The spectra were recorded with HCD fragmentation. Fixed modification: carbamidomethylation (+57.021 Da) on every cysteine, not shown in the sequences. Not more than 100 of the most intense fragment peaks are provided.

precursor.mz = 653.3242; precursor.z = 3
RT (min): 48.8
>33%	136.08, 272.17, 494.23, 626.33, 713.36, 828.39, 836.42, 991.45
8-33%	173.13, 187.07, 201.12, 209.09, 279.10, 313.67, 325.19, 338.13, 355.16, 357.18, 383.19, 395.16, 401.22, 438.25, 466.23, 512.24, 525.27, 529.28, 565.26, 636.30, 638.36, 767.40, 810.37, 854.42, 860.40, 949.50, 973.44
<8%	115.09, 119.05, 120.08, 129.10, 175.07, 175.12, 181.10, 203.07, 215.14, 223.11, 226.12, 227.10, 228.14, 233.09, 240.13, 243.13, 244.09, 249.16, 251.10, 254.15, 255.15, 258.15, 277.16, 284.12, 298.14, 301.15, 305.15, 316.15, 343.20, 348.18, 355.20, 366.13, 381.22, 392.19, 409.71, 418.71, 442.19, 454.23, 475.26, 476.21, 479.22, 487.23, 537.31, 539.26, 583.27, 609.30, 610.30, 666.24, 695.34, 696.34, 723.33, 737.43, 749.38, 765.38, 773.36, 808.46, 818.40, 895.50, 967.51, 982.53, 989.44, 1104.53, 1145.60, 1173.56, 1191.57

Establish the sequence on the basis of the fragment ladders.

At charge 3+, a precursor m/z of 653.3242 gives a neutral mass of 1956.951 Da.

y-ion ladder, read starting at the C-terminus, from H2O plus a proton (19.018):
y1 175.12: +156.10 = R
y2 272.17: +97.05 = P
y3 401.22: +129.05 = E
y4 529.28: +128.06 = Q
y5 626.33: +97.05 = P
y6 713.36: +87.03 = S
y7 828.39: +115.03 = D
y8 991.45: +163.06 = Y
y9 1104.53: +113.08 = L/I
y10 1191.57: +87.04 = S
Subtracting the last y ion from MH+: 766.39 = an open gap

We read the b series from the N-terminus, starting from a proton (1.007):
b2 227.10: +226.09 = a gap that may be E + P (this step gives no order)
b(n) 512.24: +285.14 = a gap that may be E + R, or V + W (this step gives no order)
b(n) 583.27: +71.03 = A
b(n) 767.40: +184.13 = a gap that may be A + L/I (this step gives no order)
b(n) 854.42: +87.02 = S
b(n) 967.51: +113.09 = L/I

These singly charged ions give only part of the sequence: [gap 226.09][gap 285.14]A[gap 184.13]SLYDSPQEPR. L stands for leucine or isoleucine, which have the same mass.

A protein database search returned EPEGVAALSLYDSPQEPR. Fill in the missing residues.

226.09 = EP (calculated 226.095)
285.14 = EGV (calculated 285.132)
184.13 = AL (calculated 184.121)
Total: 1956.943 Da calculated, 1956.951 Da from the precursor.

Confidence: almost certain, 99%
Identified fragments: 136.08 immonium Y | 173.13 int. LS-CO | 175.07 int. DS-CO | 175.12 y1 | 187.07 int. EG | 201.12 int. LS | 203.07 int. DS | 209.09 b2-H2O | 226.12 int. PQ | 227.10 b2 | 228.14 int. GVA | 249.16 int. LY-CO | 251.10 int. YD-CO | 255.15 y2-NH3 | 272.17 y2 | 277.16 int. LY | 279.10 int. YD | 284.12 int. PEG | 305.15 y5-NH3++ | 313.67 y5++ | 338.13 b3-H2O | 343.20 int. AALS | 348.18 y6-H2O++ | 355.16 int. PQE | 357.18 y6++ | 366.13 int. YDS | 383.19 int. PEGV | 395.16 b4-H2O | 401.22 y3 | 442.19 int. SPQE | 454.23 int. PEGVA | 479.22 int. SLYD | 487.23 y8-H2O++ | 494.23 b5-H2O | 512.24 b5 | 525.27 int. PEGVAA | 529.28 y4 | 565.26 b6-H2O | 583.27 b6 | 609.30 y5-NH3 | 626.33 y5 | 636.30 b7-H2O | 695.34 y6-H2O | 696.34 y6-NH3 | 713.36 y6 | 749.38 b8-H2O | 767.40 b8 | 810.37 y7-H2O | 828.39 y7 | 836.42 b9-H2O | 854.42 b9 | 949.50 b10-H2O | 967.51 b10 | 973.44 y8-H2O | 991.45 y8 | 1104.53 y9 | 1173.56 y10-H2O | 1191.57 y10